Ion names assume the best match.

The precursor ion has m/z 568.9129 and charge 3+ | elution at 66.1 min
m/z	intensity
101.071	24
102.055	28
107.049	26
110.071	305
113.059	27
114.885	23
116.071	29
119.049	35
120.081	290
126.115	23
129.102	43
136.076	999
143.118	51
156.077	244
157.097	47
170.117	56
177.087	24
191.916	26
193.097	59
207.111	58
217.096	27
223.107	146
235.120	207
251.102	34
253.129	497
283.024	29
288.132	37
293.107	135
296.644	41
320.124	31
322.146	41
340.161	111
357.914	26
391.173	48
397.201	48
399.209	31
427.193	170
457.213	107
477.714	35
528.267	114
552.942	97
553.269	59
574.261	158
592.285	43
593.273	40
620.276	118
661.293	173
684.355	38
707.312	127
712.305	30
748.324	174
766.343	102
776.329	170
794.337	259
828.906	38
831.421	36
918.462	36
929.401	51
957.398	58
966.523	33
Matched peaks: 156.077 is y1 +H; 253.129 is y2 +P; 340.161 is y3 +S; 427.193 is y4 +S; 574.261 is y5 +F; 661.293 is y6 +S; 748.324 is y7 +S; 457.213 is b4; 620.276 is b5 +Y; 707.312 is b6 +S; 794.337 is b7 +S; 957.398 is b8 +Y; 235.120 is y2-H2O; 322.146 is y3-H2O; 776.329 is b7-H2O; 592.285 is a5; 766.343 is a7; 223.107 is internal YS-CO; 251.102 is internal YS; 102.055 is immonium E; 110.071 is immonium H; 120.081 is immonium F; 136.076 is immonium Y
Proposed sequence: GRENYSSYSSFSSPH
Match confidence: 0.99
PTMs: none | Monoisotopic mass: 1703.7176 Da | Bonds covered: 11 of 14 | Protein match: DBIRD complex subunit ZNF326 (ZNF326, Q5BKZ1) | Position in protein: 150-164

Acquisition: The sample comes from Homo sapiens. Sample conditions: material: cultured cells; method: SILAC triplex (light, medium, heavy), Q Exactive HCD DDA; mixed cell types: embryonic stem cells, embryonic stem cell-derived MSC, bone marrow-derived MSC; extract: nuclear protein fraction; fraction: 9. For these spectra the fragmentation method was HCD.